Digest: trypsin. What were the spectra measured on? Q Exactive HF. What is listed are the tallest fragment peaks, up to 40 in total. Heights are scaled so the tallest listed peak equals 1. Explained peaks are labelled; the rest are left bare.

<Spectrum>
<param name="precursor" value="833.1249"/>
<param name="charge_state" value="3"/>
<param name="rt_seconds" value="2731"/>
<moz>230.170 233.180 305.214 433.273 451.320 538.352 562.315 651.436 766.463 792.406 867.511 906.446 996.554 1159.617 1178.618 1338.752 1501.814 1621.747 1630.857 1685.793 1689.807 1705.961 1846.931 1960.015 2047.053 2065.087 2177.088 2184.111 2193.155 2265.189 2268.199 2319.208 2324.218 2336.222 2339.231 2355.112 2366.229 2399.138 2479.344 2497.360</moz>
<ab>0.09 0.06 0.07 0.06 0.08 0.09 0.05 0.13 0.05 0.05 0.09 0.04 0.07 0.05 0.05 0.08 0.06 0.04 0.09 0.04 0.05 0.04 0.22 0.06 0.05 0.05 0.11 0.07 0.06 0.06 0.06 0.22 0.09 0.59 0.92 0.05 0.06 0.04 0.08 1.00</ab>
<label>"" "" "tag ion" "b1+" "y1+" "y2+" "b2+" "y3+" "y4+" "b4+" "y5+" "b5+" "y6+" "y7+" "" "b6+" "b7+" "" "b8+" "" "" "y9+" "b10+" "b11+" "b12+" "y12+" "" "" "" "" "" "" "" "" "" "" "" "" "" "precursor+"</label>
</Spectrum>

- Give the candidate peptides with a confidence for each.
  (tmtpro)-QETENK(tmtpro)YETDLSK(tmtpro) (confident)

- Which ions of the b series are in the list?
  b1, b2, b4, b5, b6, b7, b8, b10, b11 and b12.